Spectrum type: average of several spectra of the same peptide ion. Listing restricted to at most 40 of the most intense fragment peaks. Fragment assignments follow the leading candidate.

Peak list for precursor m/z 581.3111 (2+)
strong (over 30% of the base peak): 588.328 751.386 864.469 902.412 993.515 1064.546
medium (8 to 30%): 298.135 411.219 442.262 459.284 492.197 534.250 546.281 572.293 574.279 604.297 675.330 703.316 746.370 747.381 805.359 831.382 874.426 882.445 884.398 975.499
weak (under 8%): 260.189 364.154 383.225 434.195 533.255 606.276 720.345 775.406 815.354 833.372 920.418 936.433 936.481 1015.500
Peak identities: y2 260.189, y4 459.284, y5 588.328, y6 751.386, y7 864.469, y8 993.515, y9 1064.546, b3 298.135, b4 411.219, b5 574.279, b6 703.316, b7 831.382, b8 902.412, b9 1015.500, y4-NH3 442.262, y8-H2O 975.499, b8-H2O 884.398, a4 383.225, a5 546.281, a6 675.330, a8 874.426, precursor-H2O^2+ 572.293, int. YEQA 492.197, int. LYEQ 534.250
Proposed sequence: PAELYEQAIK
Probability correct: 99%
Molecular formula: C53H84N12O17; Calculated mass: 1160.6077 Da; Bond coverage: 9 of 9; Order not fixed by the main ion series: none

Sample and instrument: This sample is of Zea mays origin. Peptides were fragmented with CID.